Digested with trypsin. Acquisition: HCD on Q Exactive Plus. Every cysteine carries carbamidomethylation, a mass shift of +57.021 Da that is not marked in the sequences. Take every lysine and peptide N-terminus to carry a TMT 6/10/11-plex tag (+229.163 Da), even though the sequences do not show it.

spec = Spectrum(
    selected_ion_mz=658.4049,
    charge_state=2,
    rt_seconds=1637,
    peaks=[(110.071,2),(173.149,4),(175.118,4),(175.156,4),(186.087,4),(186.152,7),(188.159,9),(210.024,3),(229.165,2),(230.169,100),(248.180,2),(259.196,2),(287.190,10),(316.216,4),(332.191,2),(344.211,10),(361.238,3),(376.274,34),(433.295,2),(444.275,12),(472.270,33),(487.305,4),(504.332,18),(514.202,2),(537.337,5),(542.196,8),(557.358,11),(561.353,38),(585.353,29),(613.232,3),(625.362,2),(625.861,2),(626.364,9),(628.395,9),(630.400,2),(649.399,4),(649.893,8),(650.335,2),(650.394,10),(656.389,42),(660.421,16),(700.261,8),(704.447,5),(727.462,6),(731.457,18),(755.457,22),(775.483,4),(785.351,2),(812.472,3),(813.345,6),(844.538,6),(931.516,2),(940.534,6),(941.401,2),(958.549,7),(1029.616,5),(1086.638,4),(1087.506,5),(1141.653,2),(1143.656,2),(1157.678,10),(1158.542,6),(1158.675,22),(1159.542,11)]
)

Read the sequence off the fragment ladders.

Since the precursor at m/z 658.4049 has charge 2+, its neutral mass is 1314.795 Da.

With water plus a proton (19.018) as the starting point, the y ladder from the C-terminus reads:
y1 376.274: +357.256 = K(+229.16)
y2 504.332: +128.058 = Q
y3 561.353: +57.021 = G
y4 660.421: +99.068 = V
y5 731.457: +71.036 = A
y6 844.538: +113.081 = L/I
y8 1029.616: +185.078 = possibly A + N, or G + Q (order not shown)
Spacing between the final y ion and MH+: 286.19 = G with the terminal +229.16

Take a proton (1.007) as the start and read the b series from the N-terminus:
b1 287.190: +286.183 = G with the terminal +229.16
b2 344.211: +57.021 = G
b3 472.270: +128.059 = Q
b4 585.353: +113.083 = L/I
b5 656.389: +71.036 = A
b6 755.457: +99.068 = V
b7 812.472: +57.015 = G
b8 940.534: +128.062 = Q
From the last b ion to the whole peptide (MH+, less water): 357.26 = K(+229.16)

Sequence matched: GGQLAVGQK (theoretical mass 1314.803 Da). Telling L from I takes more than these masses.

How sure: 0.99
Peaks accounted for: 186.087 int GQ; 230.169 whole tag; 259.196 a1; 287.190 b1; 316.216 a2; 344.211 b2; 376.274 y1; 444.275 a3; 472.270 b3; 487.305 y2-NH3; 504.332 y2; 557.358 a4; 561.353 y3; 585.353 b4; 628.395 a5; 649.399 precursor-H2O++; 649.893 precursor-NH3++; 650.394 precursor-NH3++ isotope; 656.389 b5; 660.421 y4; 727.462 a6; 731.457 y5; 755.457 b6; 812.472 b7; 844.538 y6; 940.534 b8; 1029.616 y8